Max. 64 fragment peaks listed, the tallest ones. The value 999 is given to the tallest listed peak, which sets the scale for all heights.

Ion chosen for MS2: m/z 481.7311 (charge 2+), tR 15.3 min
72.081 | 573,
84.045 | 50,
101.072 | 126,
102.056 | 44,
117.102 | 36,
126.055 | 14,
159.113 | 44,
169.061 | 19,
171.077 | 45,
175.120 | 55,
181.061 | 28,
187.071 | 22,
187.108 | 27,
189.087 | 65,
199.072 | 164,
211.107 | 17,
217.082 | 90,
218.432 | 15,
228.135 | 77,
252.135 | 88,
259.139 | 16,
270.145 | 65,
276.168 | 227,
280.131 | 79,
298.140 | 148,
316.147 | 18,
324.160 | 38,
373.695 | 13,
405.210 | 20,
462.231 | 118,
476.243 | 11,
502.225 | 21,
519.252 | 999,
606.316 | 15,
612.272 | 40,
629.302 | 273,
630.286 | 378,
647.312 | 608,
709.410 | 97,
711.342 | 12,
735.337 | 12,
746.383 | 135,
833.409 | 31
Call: ESVQGGETR, firm
Elemental formula: C37H63N13O17
Theoretical neutral mass: 961.4465 Da
Mass error: +1.2 ppm
Intensity explained: 88%
Bonds covered: 8 of 8
From protein: E3 ubiquitin-protein ligase RNF14 (RNF14, Q9UBS8)
Neutral mass: 961.448 Da
Residues whose order the peaks leave open: none
What each peak is:
y(1): 175.12
y(2): 276.17
y(3): 405.21
y(4): 462.23
y(5): 519.25
y(6): 647.31
y(6)++: 324.16
y(7): 746.38
y(7)++: 373.70
y(8): 833.41
b(2): 217.08
b(3): 316.15
y(2)-NH3: 259.14
y(5)-NH3: 502.23
y(6)-H2O: 629.30
y(6)-NH3: 630.29
b(2)-H2O: 199.07
b(3)-H2O: 298.14
a(1): 102.06
a(2): 189.09
int. SV-CO: 159.11
int. GE-H2O: 169.06
int. GE: 187.07
int. SV: 187.11
int. VQ: 228.14
Imm-V: 72.08
Imm-E-H2O: 84.05
Imm-Q: 101.07

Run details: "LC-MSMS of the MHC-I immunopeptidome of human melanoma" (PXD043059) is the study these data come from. Species of origin: Homo sapiens. No enzymatic digestion preceded the measurement of these peptides. Measured on orbitrap.